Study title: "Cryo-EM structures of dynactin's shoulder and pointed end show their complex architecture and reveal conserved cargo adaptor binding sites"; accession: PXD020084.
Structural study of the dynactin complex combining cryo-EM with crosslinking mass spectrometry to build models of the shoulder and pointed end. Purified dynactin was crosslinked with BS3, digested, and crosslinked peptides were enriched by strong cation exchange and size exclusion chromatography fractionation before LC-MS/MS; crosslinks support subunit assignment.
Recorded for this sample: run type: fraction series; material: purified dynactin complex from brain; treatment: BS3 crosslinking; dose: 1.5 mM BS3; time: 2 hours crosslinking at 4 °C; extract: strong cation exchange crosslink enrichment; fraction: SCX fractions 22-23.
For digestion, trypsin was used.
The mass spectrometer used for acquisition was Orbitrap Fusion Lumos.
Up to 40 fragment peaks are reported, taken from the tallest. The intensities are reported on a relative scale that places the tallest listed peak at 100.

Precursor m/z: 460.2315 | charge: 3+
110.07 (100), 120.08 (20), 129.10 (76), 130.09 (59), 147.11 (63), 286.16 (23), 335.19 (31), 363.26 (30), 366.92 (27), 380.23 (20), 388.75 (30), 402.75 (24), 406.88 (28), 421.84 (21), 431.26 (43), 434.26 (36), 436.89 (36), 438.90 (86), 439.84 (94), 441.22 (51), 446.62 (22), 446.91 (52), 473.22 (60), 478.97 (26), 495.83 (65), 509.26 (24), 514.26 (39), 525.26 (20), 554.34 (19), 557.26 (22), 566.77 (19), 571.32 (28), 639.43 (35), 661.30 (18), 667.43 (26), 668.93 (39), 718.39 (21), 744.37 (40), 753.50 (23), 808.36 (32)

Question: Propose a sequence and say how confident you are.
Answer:
#1 DREIM(+15.99)FHVSTK 99%

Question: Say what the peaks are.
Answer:
mz,ion
147.11,y1
335.19,y3
434.26,y4
571.32,y5
286.16,y5++
718.39,y6
514.26,b4
661.30,b5
808.36,b6
473.22,b7++
129.10,y1-H2O
130.09,y1-NH3
744.37,b6-CH4SO
557.26,b9-H2O++
438.90,precursor-CH4SO+++
110.07,immonium H
120.08,immonium F